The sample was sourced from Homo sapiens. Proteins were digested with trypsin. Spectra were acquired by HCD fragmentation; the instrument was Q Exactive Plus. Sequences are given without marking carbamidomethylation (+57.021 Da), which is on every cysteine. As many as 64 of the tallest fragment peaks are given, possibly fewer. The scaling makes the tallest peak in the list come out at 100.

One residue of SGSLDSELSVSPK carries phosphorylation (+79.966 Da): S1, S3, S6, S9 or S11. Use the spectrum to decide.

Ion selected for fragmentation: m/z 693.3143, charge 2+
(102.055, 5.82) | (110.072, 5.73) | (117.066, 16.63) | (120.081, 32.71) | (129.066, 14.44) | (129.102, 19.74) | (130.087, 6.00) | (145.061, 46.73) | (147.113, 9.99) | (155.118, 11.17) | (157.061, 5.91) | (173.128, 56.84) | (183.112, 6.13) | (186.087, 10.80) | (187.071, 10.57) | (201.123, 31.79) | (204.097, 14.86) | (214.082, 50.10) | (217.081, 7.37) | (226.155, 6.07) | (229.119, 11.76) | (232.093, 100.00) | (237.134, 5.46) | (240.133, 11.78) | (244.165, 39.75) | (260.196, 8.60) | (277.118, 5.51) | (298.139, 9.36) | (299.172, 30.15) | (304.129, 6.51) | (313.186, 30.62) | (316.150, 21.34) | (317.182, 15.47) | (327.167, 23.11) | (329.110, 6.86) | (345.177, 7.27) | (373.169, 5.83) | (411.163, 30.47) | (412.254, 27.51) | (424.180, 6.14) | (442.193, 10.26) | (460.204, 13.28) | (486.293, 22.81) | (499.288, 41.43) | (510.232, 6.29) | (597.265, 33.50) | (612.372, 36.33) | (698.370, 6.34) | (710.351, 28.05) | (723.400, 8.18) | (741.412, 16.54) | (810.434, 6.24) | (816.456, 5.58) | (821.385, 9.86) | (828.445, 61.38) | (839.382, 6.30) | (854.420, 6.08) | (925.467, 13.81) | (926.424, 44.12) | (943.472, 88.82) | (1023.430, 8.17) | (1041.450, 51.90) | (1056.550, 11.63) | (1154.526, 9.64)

The ions y3+ at 411.163 and y4+ at 510.232 fit S11 and not S9. Modification at S11 explains y3+ at 411.163, y5+ at 597.265 and y6+ at 710.351; modification at S6 does not. On the basis of b3+ at 232.093, y8+ at 926.424 and y9+ at 1041.450, the site that fits is S11, not S3. S11 is the modified position, so the peptide reads SGSLDSELSVS[Phospho]PK.

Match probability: 99%
Assigned peaks:
imm(E) 102.06
a2+ 117.07
y1-H2O+ 129.10
y1-NH3+ 130.09
b2+ 145.06
y1+ 147.11
SL-CO internal 173.13
SL-H2O internal 183.11
SL internal 201.12
a3+ 204.10
b3-H2O+ 214.08
SE internal 217.08
y2-H2O+ 226.16
LD internal 229.12
b3+ 232.09
y2+ 244.17
SLD-H2O internal 298.14
y3-H3PO4+ 313.19
SLD internal 316.15
a4+ 317.18
b4-H2O+ 327.17
b4+ 345.18
GSLD internal 373.17
y3+ 411.16
y4-H3PO4+ 412.25
b5-H2O+ 442.19
b5+ 460.20
y5-H3PO4+ 499.29
y4+ 510.23
y5+ 597.27
y6-H3PO4+ 612.37
y6+ 710.35
y7-H3PO4+ 741.41
y7-H2O+ 821.39
y8-H3PO4+ 828.45
y8+ 926.42
y9-H3PO4+ 943.47
y9+ 1041.45
y10-H3PO4+ 1056.55
y10+ 1154.53